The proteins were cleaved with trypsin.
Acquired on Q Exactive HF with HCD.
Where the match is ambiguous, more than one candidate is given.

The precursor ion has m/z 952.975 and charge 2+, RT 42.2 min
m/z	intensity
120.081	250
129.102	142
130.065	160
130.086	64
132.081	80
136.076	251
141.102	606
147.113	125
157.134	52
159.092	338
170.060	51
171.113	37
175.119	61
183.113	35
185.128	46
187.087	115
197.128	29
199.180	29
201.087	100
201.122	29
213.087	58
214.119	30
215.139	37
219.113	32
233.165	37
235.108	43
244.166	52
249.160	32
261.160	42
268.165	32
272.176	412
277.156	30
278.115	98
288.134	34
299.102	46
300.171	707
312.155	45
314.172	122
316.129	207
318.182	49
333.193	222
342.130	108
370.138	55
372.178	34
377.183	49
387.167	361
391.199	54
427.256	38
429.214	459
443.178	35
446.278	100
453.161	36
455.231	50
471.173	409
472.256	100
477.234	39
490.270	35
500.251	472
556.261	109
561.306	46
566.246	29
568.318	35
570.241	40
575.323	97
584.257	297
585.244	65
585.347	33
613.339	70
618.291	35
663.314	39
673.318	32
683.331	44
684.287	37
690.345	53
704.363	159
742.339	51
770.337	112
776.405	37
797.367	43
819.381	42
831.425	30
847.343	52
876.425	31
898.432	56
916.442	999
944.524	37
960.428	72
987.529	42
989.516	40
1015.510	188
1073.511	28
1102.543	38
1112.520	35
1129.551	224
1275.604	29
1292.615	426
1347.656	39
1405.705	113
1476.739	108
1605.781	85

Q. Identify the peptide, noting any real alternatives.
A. IWEAIYNVPDEEIWK
Chance of being right: 0.99

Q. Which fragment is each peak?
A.
147.11	y1
333.19	y2
446.28	y3
575.32	y4
704.36	y5
819.38	y6
916.44	y7
1015.51	y8
1129.55	y9
1292.62	y10
1405.71	y11
1476.74	y12
1605.78	y13
300.17	b2
429.21	b3
500.25	b4
613.34	b5
776.41	b6
989.52	b8
129.10	y1-H2O
130.09	y1-NH3
898.43	y7-H2O
1112.52	y9-NH3
1275.60	y10-NH3
272.18	a2
472.26	a4
157.13	int(AI-CO)
185.13	int(AI)
197.13	int(VP)
201.09	int(EA)
213.09	int(PD)
214.12	int(NV)
249.16	int(IY-CO)
277.16	int(IY)
278.12	int(YN)
288.13	int(WE-CO)
312.16	int(VPD)
314.17	int(EAI)
316.13	int(WE)
342.13	int(PDE)
372.18	int(EEI)
377.18	int(YNV)
387.17	int(WEA)
391.20	int(IYN)
471.17	int(PDEE)
477.23	int(EAIY)
490.27	int(IYNV)
584.26	int(PDEEI)
770.34	int(PDEEIW)
136.08	immonium Y
159.09	immonium W